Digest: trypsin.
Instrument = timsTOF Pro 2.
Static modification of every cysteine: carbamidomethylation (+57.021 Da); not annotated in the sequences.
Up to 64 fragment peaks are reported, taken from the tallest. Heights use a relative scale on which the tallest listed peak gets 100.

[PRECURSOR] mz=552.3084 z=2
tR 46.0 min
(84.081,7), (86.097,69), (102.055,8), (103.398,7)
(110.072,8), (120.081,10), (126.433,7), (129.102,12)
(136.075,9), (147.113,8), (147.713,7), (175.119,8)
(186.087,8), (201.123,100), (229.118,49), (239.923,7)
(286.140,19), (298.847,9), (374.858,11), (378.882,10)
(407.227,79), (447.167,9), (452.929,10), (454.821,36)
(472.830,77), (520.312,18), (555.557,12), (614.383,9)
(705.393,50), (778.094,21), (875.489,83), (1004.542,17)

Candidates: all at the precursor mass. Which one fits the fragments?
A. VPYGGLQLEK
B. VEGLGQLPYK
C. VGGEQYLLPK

B: VEGLGQLPYK. Matched b and y ions: 2 for A, 7 for B and 2 for C.

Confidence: 0.99
Peaks accounted for: 147.113 y1+; 407.227 y3+; 520.312 y4+; 705.393 y6+; 1004.542 y9+; 229.118 b2+; 286.140 b3+; 129.102 y1-H2O+; 201.123 a2+; 186.087 internal GQ; 84.081 immonium K-NH3; 86.097 immonium L/I; 102.055 immonium E; 136.075 immonium Y